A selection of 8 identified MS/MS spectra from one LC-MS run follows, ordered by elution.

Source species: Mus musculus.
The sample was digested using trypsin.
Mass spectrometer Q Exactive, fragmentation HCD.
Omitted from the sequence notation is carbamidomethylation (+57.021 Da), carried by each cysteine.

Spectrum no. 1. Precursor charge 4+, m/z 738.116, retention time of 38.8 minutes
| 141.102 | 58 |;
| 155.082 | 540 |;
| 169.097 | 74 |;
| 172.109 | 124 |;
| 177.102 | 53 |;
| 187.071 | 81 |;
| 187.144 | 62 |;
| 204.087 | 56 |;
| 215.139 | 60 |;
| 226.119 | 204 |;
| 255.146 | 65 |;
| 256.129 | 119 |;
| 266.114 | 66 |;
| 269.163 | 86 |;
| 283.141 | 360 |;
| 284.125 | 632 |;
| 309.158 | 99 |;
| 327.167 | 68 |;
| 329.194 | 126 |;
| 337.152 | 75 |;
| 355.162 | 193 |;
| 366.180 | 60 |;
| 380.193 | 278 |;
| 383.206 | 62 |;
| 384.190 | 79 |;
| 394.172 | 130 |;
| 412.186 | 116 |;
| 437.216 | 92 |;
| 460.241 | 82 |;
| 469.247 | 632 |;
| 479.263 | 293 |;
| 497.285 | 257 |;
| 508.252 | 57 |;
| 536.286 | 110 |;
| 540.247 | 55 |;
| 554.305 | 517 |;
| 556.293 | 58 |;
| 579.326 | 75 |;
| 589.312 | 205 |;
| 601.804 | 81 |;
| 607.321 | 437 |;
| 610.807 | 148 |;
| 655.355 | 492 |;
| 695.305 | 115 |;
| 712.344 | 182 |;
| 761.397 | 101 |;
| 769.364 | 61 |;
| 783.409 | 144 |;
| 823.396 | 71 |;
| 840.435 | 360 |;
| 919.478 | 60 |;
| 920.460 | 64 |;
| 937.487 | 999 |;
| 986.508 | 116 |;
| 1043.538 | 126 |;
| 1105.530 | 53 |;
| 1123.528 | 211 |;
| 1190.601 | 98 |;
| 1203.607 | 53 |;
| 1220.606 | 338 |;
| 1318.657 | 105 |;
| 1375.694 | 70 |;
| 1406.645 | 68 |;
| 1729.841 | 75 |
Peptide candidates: {"GPPGAVGAPGPQGFQGPAGEPGEPGQTGPAGPR": "firm, 99%"}
Fragment matches: 141.102 (internal AP-CO), 155.082 (b2), 169.097 (internal AP), 187.071 (internal GE), 226.119 (internal PQ), 255.146 (y2-NH3), 256.129 (internal TGP), 266.114 (internal GEP-H2O), 283.141 (internal GPQ), 284.125 (internal GEP), 309.158 (b4), 327.167 (internal TGPA), 329.194 (y3), 355.162 (internal PAGE), 380.193 (b5), 383.206 (y4-NH3), 384.190 (internal PGQT), 412.186 (internal EPGQ), 437.216 (internal PGPQG), 460.241 (y10-H2O^2), 469.247 (y10^2), 479.263 (b6), 497.285 (y5), 536.286 (b7), 554.305 (y6), 579.326 (a8), 589.312 (b8-H2O), 601.804 (y13-H2O^2), 607.321 (b8), 610.807 (y13^2), 655.355 (y7), 761.397 (b10), 783.409 (y8), 840.435 (y9), 919.478 (y10-H2O), 920.460 (y10-NH3), 937.487 (y10), 986.508 (b12), 1043.538 (b13), 1190.601 (b14), 1220.606 (y13), 1318.657 (b15), 1729.841 (b20)

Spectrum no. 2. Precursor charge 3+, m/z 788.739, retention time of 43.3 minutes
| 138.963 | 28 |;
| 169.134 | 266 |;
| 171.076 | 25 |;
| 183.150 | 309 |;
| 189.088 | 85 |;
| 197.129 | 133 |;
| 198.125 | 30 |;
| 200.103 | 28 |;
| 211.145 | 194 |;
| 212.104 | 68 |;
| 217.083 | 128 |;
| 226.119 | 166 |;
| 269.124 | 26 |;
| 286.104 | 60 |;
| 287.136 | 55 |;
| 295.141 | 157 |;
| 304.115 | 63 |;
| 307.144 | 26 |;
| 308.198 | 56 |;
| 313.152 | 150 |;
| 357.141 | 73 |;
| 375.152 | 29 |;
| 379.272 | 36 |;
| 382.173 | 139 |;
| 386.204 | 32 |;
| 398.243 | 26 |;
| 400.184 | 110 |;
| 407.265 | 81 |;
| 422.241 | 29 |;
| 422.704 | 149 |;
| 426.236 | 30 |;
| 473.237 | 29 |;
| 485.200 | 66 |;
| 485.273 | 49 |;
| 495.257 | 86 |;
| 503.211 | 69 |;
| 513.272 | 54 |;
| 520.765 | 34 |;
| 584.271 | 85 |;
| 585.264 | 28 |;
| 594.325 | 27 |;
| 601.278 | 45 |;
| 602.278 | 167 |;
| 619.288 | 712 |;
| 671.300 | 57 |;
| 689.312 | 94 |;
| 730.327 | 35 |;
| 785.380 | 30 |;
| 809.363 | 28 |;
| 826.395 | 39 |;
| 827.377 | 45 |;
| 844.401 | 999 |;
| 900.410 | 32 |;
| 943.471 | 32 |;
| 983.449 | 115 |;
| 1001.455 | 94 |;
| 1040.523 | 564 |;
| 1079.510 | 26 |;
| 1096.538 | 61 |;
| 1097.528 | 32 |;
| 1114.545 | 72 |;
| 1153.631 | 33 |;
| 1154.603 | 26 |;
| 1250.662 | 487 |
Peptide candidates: {"SESAQVSPNTIPLPVPQPNTCK": "firm, 99%"}
Fragment matches: 169.134 (internal PV-CO), 183.150 (internal IP-CO), 189.088 (a2), 197.129 (internal PV), 198.125 (internal PQ-CO), 200.103 (internal AQ), 211.145 (internal IP), 212.104 (internal PN), 217.083 (b2), 226.119 (internal PQ), 269.124 (internal SAQ-H2O), 286.104 (b3-H2O), 287.136 (internal SAQ), 295.141 (internal PNT-H2O), 304.115 (b3), 307.144 (y2), 308.198 (internal PLP), 313.152 (internal PNT), 357.141 (b4-H2O), 375.152 (b4), 386.204 (internal SAQV), 400.184 (internal SPNT), 407.265 (internal PLPV), 422.241 (internal PVPQ), 422.704 (y7^2), 426.236 (internal PNTI), 485.200 (b5-H2O), 503.211 (b5), 520.765 (y9^2), 584.271 (b6-H2O), 601.278 (y5-H2O), 602.278 (b6), 619.288 (y5), 671.300 (b7-H2O), 689.312 (b7), 730.327 (y6-NH3), 826.395 (y7-H2O), 827.377 (y7-NH3), 844.401 (y7), 900.410 (b9), 943.471 (y8), 983.449 (b10-H2O), 1001.455 (b10), 1040.523 (y9), 1096.538 (b11-H2O), 1114.545 (b11), 1250.662 (y11)

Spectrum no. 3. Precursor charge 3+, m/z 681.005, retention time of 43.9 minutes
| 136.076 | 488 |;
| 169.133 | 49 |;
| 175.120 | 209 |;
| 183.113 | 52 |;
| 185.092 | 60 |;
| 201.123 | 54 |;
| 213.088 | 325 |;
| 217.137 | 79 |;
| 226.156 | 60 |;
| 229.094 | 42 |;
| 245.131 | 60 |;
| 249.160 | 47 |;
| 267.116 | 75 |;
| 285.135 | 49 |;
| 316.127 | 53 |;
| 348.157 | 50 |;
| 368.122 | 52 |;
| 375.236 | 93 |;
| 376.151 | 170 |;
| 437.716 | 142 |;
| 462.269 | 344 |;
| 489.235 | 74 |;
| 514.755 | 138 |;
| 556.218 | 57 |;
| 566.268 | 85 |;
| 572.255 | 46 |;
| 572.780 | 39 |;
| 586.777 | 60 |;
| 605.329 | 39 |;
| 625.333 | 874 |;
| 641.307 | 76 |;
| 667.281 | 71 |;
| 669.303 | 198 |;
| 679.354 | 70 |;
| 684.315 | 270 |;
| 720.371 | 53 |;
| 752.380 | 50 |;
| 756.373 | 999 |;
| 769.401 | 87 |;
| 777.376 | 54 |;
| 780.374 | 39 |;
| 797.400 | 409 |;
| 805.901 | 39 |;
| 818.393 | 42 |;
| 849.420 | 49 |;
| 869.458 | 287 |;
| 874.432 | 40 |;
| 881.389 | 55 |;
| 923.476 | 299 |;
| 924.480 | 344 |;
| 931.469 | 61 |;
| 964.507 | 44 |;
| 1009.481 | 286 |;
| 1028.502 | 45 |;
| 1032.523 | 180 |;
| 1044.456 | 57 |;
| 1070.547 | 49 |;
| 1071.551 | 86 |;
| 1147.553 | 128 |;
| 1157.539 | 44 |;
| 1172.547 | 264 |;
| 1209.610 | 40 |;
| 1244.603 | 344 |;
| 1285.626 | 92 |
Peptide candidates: {"KPPSCNIPDYLMYSTVR": "firm, 99%"}
Fragment matches: 136.076 (immonium Y), 175.120 (y1), 183.113 (internal TV-H2O), 185.092 (internal PS), 201.123 (internal TV), 213.088 (internal PD), 217.137 (internal LM-CO), 226.156 (b2), 245.131 (internal LM), 375.236 (y3), 376.151 (internal PDY), 462.269 (y4), 489.235 (internal IPDY), 556.218 (internal PPSCN), 572.255 (internal PSCNI), 586.777 (b10^2), 625.333 (y5), 669.303 (internal PPSCNI), 679.354 (y11^2), 684.315 (b6), 756.373 (y6), 769.401 (a7), 780.374 (b7-NH3), 797.400 (b7), 869.458 (y7), 1009.481 (b9), 1032.523 (y8), 1147.553 (y9), 1172.547 (b10), 1244.603 (y10), 1285.626 (b11)
Likely interfering peptide: GGNSNGALCHFPFLYNNR, 3+, precursor 679.99. Ions: 229.094 (b3), 316.127 (b4), 566.268 (y4), 923.476 (y7), 1070.547 (y8)

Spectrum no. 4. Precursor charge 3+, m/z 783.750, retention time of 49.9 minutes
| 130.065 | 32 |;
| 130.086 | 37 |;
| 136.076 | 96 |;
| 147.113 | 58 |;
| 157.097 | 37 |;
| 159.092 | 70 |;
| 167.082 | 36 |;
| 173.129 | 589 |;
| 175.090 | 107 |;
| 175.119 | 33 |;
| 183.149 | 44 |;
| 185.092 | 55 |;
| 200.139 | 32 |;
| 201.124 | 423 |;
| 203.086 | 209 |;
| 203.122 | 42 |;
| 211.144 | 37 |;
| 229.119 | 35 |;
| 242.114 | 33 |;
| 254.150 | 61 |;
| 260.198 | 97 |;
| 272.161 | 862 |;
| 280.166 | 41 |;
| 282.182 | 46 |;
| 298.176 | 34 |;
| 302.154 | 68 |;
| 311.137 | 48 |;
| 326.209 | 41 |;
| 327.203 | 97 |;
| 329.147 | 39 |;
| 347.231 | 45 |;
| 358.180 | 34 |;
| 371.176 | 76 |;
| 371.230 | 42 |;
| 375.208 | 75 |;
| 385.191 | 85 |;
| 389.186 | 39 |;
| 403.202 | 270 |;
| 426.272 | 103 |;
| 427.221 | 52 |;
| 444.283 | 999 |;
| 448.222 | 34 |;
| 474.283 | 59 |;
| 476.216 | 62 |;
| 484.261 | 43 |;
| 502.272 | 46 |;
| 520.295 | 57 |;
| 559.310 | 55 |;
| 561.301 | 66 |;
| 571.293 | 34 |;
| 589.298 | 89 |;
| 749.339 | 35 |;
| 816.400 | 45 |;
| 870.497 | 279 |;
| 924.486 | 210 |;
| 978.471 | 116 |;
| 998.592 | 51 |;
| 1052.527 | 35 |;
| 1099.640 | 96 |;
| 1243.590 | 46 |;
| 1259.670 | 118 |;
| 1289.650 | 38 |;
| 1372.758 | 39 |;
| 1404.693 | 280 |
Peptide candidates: {"SIAMVPSGSFLCTKPTIDPSLK": "firm, 99%"}
Fragment matches: 130.086 (y1-NH3), 147.113 (y1), 157.097 (internal PS-CO), 167.082 (internal PS-H2O), 173.129 (a2), 175.090 (internal AM-CO), 185.092 (internal PS), 201.124 (b2), 203.086 (internal AM), 229.119 (internal ID), 242.114 (internal PSG), 254.150 (b3-H2O), 260.198 (y2), 272.161 (b3), 280.166 (internal PSL-H2O), 298.176 (internal PSL), 302.154 (internal AMV), 327.203 (internal TKP), 329.147 (internal PSGS), 347.231 (y3), 375.208 (a4), 385.191 (b4-H2O), 403.202 (b4), 426.272 (y4-H2O), 427.221 (internal PTID), 444.283 (y4), 476.216 (internal PSGSF), 484.261 (b5-H2O), 502.272 (b5), 559.310 (y5), 589.298 (internal PSGSFL), 870.497 (y8), 924.486 (y17^2), 998.592 (y9), 1099.640 (y10), 1259.670 (y11), 1372.758 (y12)

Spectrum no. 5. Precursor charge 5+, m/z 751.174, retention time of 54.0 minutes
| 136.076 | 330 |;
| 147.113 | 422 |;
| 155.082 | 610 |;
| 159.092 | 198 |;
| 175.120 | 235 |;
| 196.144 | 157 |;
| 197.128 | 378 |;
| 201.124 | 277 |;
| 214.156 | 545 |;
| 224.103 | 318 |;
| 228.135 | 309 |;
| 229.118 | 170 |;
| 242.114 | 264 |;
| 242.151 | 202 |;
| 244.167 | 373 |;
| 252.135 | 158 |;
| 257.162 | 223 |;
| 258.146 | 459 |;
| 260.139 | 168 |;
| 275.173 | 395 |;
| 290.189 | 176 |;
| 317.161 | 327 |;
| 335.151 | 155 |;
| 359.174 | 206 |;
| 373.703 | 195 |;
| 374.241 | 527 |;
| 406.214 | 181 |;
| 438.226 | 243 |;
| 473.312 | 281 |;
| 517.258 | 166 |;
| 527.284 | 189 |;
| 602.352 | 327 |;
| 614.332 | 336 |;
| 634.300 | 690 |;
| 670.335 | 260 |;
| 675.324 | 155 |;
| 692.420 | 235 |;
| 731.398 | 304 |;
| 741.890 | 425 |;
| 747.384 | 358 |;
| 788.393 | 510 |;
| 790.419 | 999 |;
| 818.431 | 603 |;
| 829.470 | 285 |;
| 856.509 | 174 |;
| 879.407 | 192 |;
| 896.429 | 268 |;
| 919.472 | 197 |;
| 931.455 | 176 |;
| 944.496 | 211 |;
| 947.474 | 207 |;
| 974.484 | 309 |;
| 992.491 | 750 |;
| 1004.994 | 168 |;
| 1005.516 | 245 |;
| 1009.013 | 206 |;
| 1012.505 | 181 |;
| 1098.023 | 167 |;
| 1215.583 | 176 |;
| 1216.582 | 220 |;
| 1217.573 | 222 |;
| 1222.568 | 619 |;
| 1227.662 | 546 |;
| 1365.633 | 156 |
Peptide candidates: {"QISAHNLEASLGVHTYELAMNHLGDMTSEEVVQK": "good, 90%"}
Fragment matches: 136.076 (immonium Y), 147.113 (y1), 201.124 (internal IS), 214.156 (a2), 228.135 (internal NL), 229.118 (internal EV), 242.151 (b2), 257.162 (y2-H2O), 258.146 (y2-NH3), 260.139 (b5-H2O^2), 275.173 (y2), 317.161 (b6-H2O^2), 373.703 (b7-H2O^2), 374.241 (y3), 438.226 (b8-H2O^2), 473.312 (y4), 517.258 (b10-H2O^2), 602.352 (y5), 634.300 (b6-NH3), 731.398 (y6), 747.384 (b7-NH3), 818.431 (y7), 919.472 (y8), 947.474 (b9-NH3), 1009.013 (b19-H2O^2), 1216.582 (y21^2), 1222.568 (y11)

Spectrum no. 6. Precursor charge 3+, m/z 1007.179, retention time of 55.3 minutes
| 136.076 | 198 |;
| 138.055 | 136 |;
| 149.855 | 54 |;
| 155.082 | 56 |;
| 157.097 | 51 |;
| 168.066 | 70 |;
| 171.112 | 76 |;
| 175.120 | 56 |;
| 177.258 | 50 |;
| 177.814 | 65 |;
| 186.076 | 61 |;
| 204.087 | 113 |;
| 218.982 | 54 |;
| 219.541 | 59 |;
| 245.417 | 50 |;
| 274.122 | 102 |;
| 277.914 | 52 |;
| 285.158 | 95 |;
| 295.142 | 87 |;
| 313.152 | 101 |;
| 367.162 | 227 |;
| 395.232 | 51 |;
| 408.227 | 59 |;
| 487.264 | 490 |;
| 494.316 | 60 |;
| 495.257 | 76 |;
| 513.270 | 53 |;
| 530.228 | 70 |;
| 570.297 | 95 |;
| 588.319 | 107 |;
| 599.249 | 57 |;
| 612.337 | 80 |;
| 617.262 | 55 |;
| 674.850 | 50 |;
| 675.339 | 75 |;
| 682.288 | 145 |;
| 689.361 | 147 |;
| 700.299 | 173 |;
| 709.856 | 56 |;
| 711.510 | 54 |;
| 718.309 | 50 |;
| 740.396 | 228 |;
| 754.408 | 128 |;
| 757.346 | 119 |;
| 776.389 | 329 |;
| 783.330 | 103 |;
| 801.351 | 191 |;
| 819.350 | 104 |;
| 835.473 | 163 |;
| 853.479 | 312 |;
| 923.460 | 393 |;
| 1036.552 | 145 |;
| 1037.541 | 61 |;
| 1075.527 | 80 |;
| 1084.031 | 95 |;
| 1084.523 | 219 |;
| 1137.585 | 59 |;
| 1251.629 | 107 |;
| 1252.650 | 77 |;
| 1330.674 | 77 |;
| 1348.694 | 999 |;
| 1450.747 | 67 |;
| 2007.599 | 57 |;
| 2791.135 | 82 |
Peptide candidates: {"VALGDGVQLPPGDYSTTPGGTLFSTTPGGTR": "firm, 99%"}
Fragment matches: 136.076 (immonium Y), 155.082 (internal PG), 157.097 (internal GV), 171.112 (b2), 175.120 (y1), 285.158 (internal GVQ), 313.152 (internal TPGG), 367.162 (internal PPGD), 487.264 (y5), 495.257 (b6-H2O), 513.270 (b6), 530.228 (internal PPGDY), 570.297 (y6-H2O), 588.319 (y6), 612.337 (b7), 617.262 (internal PPGDYS), 674.850 (y14^2), 689.361 (y7), 740.396 (b8), 776.389 (y8), 835.473 (b9-H2O), 853.479 (b9), 923.460 (y9), 1036.552 (y10), 1084.031 (y22^2), 1084.523 (y22^2 M+1), 1137.585 (y11), 1251.629 (y13), 1330.674 (y14-H2O), 1348.694 (y14)

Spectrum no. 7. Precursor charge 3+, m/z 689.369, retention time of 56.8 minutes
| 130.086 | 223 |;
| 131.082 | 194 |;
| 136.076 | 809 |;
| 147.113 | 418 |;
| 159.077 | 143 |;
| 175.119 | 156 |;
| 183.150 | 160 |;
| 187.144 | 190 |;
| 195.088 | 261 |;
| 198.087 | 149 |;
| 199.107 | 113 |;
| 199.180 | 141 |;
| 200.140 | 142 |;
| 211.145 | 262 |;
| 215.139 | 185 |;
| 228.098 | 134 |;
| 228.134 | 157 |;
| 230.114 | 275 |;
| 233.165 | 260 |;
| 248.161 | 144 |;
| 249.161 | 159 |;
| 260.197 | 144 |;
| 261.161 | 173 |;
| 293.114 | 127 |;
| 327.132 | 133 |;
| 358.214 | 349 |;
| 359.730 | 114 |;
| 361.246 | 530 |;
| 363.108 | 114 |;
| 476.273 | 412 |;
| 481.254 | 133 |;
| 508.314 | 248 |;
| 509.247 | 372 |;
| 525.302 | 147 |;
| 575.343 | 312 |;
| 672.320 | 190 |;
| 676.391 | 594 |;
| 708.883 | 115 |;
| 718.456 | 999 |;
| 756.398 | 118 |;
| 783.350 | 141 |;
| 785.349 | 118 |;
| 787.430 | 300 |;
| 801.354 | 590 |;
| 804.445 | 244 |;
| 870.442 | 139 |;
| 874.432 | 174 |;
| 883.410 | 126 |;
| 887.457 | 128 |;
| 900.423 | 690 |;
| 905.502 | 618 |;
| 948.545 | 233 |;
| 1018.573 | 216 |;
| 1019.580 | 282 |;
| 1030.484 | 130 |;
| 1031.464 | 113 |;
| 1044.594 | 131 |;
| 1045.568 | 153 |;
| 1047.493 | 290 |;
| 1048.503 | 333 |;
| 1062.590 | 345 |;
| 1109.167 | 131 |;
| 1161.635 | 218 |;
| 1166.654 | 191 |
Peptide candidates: {"ASSSTINLMVNTEPLFLTK": "firm, 99%"}
Fragment matches: 130.086 (y1-NH3), 131.082 (a2), 147.113 (y1), 159.077 (b2), 228.098 (b3-H2O), 248.161 (y2), 358.214 (internal PLF), 359.730 (y6^2), 361.246 (y3), 508.314 (y4), 718.456 (y6), 756.398 (b8-H2O), 948.545 (y8), 1045.568 (y9-NH3), 1062.590 (y9)
Likely interfering peptide: GHSNIYEVFLTQTVDTLK, 3+, precursor 689.03. Ions: 195.088 (b2), 260.197 (y2), 476.273 (y4), 509.247 (b5), 575.343 (y5), 676.391 (y6), 801.354 (b7), 804.445 (y7), 900.423 (b8), 905.502 (y8), 1047.493 (b9)

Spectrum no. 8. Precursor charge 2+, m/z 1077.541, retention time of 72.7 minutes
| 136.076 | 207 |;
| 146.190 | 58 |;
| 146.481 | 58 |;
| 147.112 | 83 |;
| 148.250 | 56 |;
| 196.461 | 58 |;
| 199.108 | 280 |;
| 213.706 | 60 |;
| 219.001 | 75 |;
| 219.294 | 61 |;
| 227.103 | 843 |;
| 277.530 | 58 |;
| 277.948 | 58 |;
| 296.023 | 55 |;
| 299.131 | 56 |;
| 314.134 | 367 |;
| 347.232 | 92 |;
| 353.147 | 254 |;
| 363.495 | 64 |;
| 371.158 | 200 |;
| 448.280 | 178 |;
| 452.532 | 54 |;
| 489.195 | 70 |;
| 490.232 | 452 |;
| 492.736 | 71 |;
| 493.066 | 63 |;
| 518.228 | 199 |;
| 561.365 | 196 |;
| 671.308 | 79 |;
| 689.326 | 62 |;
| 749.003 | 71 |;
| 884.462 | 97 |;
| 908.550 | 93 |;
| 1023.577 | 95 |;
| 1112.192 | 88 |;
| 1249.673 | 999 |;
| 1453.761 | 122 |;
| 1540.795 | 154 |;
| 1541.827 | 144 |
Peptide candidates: {"[-17.0265]-QLYPESGFPEDFSILTTVK": "firm, 99%"}
Fragment matches: 136.076 (immonium Y), 147.112 (y1), 314.134 (internal PES), 347.232 (y3), 371.158 (b3-NH3), 448.280 (y4), 518.228 (internal PESGF), 561.365 (y5), 908.550 (y8), 1023.577 (y9), 1249.673 (y11), 1453.761 (y13), 1540.795 (y14)